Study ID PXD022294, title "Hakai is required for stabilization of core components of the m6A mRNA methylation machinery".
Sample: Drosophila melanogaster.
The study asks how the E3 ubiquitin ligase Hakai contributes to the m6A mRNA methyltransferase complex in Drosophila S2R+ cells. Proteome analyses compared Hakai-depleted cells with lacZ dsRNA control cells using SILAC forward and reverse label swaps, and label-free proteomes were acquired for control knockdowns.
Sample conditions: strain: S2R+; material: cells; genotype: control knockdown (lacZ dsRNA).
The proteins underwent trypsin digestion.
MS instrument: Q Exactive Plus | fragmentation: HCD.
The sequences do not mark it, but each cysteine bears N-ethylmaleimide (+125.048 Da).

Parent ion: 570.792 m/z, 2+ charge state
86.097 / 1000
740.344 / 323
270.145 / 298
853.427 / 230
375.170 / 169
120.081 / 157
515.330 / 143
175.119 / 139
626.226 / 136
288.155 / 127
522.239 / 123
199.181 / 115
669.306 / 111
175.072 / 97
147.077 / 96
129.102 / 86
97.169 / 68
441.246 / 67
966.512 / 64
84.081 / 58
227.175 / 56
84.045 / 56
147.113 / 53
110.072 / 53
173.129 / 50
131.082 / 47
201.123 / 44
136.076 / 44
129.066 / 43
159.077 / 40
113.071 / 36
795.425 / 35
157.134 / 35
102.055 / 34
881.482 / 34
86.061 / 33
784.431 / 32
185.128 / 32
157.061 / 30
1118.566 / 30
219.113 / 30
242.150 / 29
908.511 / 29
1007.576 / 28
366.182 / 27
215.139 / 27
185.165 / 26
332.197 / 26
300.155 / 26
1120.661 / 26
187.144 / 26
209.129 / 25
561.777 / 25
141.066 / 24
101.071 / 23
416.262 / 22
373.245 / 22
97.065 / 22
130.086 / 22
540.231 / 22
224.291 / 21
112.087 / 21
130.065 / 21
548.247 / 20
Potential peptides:
#1 SSLIAFFCK [almost certain]
Monoisotopic mass: 1139.5685 Da
Matched intensity: 69%
Bond coverage: 7 of 8
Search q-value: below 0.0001
Protein: Protein MON2 homolog (mon2, Q9VLT1)
Position in protein: 369-377
Neutral mass: 1139.569 Da
Order taken from the database: none
Peak identities: 147.113 [y1], 375.170 [y2], 522.239 [y3], 669.306 [y4], 740.344 [y5], 853.427 [y6], 966.512 [y7], 175.072 [b2], 288.155 [b3], 129.102 [y1-H2O], 130.086 [y1-NH3], 157.061 [b2-H2O], 270.145 [b3-H2O], 147.077 [a2], 157.134 [int(IA-CO)], 173.129 [int(SL-CO)], 185.128 [int(IA)], 199.181 [int(LI-CO)], 201.123 [int(SL)], 219.113 [int(AF)], 227.175 [int(LI)], 332.197 [int(IAF)], 366.182 [int(AFF)], 84.081 [immonium K-NH3], 86.097 [immonium L/I], 120.081 [immonium F]